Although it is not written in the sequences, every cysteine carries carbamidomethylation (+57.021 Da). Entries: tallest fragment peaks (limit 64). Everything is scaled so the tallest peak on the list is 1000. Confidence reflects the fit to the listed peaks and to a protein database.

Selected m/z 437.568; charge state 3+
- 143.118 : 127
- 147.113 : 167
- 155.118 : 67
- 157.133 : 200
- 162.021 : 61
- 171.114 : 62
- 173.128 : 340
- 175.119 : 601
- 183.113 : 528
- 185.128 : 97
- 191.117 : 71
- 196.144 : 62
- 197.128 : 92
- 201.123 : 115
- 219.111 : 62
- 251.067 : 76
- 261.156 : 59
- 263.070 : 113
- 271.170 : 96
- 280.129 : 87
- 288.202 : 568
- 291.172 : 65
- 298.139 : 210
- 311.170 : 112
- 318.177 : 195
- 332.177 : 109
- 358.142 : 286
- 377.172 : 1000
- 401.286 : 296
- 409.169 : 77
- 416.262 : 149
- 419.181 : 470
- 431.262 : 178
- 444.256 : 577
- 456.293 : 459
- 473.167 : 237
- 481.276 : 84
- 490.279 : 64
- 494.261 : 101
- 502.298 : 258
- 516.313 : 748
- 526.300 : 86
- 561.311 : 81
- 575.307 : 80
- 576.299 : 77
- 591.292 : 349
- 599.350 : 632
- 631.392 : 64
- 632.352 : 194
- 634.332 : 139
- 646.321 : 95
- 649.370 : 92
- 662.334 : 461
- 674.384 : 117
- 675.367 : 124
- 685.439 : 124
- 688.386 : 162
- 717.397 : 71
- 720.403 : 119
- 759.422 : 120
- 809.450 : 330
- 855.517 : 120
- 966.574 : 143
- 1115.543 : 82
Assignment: RSSIM[+15.9949]AFAIGNK
Confidence: confident
Formula: C56H95N17O17S | Intensity explained: 21% | Bonds covered: 8 of 11 | Protein match: Collagen alpha-3(VI) chain (COL6A3, P12111) | Protein positions: 574-585 | Taxon: Homo sapiens | Precursor neutral mass: 1309.682 Da
Assignments: 444.256 is b4, 662.334 is b6, 591.292 is b5, 502.298 is y5, 318.177 is y3, 431.262 is y4, 147.113 is y1, 416.262 is a4, 634.332 is a6, 720.403 is y7, 649.370 is y6, 261.156 is y2

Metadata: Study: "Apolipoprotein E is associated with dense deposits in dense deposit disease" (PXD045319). organism=Homo sapiens. Sample details: material: laser-microdissected glomeruli (FFPE kidney biopsy); clinical group: C3 glomerulonephritis. Protease: trypsin.